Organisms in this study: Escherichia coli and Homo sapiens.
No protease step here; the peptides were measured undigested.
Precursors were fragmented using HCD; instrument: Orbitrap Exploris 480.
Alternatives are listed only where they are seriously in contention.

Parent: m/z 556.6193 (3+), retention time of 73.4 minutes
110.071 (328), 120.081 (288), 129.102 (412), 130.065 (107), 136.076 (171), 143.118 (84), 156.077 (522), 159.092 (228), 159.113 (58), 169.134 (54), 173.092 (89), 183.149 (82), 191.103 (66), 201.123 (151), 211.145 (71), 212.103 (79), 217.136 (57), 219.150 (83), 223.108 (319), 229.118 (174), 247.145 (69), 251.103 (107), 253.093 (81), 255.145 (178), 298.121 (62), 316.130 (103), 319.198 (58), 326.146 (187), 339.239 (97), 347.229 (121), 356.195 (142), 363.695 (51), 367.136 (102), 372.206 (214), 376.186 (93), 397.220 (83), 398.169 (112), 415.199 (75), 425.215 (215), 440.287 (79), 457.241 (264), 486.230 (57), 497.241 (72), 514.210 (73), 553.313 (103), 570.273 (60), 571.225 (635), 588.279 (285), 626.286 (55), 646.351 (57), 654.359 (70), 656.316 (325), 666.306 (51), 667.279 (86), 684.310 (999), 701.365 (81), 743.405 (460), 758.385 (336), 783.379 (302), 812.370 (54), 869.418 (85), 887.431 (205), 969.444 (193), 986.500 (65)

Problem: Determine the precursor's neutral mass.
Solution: Computed: 1666.836 Da. Method: (m/z − 1.00728) × 3.

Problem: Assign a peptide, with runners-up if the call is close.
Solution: SYFVEWIPNNVKTA (prob. 99%)

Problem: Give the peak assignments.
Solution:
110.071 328 none
120.081 288 imm. F
129.102 412 none
130.065 107 none
136.076 171 imm. Y
143.118 84 none
156.077 522 none
159.092 228 imm. W
159.113 58 none
169.134 54 none
173.092 89 y2-H2O
183.149 82 none
191.103 66 y2
201.123 151 y4-NH3^2
211.145 71 none
212.103 79 none
217.136 57 none
219.150 83 none
223.108 319 a2
229.118 174 none
247.145 69 none
251.103 107 b2
253.093 81 none
255.145 178 none
298.121 62 none
316.130 103 none
319.198 58 y3
326.146 187 int(PNN)
339.239 97 none
347.229 121 none
356.195 142 none
363.695 51 y7-NH3^2
367.136 102 none
372.206 214 y7^2
376.186 93 int(FVE)
397.220 83 none
398.169 112 b3
415.199 75 int(VEW)
425.215 215 int(PNNV)
440.287 79 none
457.241 264 none
486.230 57 none
497.241 72 b4
514.210 73 none
553.313 103 int(PNNVK)
570.273 60 none
571.225 635 none
588.279 285 none
626.286 55 b5
646.351 57 y6
654.359 70 int(PNNVKT)
656.316 325 none
666.306 51 none
667.279 86 none
684.310 999 none
701.365 81 none
743.405 460 y7
758.385 336 none
783.379 302 none
812.370 54 b6
869.418 85 none
887.431 205 none
969.444 193 none
986.500 65 none
Probably co-isolated: HDNFGIVEGLMTTVH/3 at m/z 557.27, with 156.077 [y1], 253.093 [b2], 255.145 [y2], 356.195 [y3], 367.136 [b3], 457.241 [y4], 571.225 [b5], 588.279 [y5], 684.310 [b6], 701.365 [y6], 758.385 [y7], 783.379 [b7], 887.431 [y8], 969.444 [b9], 986.500 [y9]